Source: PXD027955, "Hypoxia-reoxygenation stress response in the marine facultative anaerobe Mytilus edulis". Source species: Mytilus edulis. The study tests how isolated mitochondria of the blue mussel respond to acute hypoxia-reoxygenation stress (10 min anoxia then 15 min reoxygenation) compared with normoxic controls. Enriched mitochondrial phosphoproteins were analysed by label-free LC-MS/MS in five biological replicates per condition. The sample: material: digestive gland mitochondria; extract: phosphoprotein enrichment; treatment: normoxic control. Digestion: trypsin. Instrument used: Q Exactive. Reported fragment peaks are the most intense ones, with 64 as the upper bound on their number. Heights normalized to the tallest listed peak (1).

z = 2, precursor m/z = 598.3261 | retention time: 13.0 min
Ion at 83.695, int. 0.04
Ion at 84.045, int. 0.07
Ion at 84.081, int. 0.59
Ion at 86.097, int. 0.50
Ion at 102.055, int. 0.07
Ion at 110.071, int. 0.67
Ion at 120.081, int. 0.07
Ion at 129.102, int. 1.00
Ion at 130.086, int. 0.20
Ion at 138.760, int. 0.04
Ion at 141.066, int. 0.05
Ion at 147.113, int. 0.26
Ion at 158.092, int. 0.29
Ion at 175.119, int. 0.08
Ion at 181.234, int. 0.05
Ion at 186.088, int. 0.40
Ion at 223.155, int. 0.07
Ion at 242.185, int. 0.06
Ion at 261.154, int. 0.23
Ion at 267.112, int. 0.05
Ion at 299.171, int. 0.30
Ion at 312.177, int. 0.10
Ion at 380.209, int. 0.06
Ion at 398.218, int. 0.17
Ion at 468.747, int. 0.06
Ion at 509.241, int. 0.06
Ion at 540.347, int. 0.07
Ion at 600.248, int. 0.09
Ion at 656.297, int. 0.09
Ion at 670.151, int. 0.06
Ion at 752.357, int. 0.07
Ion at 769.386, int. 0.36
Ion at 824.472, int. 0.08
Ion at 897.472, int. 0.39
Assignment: NALKIEEHNK
Confidence in the match: 99%
Elemental formula: C51H86N16O17
Precursor error: +1.6 ppm
Share of listed intensity explained: 86%
Fragment ions: 84.045: Imm-E-H2O, 84.081: Imm-K-NH3, 86.097: Imm-L/I, 102.055: Imm-E, 110.071: Imm-H, 129.102: y1-H2O, 130.086: y1-NH3, 147.113: y1, 158.092: a2, 186.088: b2, 242.185: internal-LK, 261.154: y2, 299.171: b3, 398.218: y3, 509.241: y4-H2O, 540.347: b5, 656.297: y5, 752.357: y6-NH3, 769.386: y6, 897.472: y7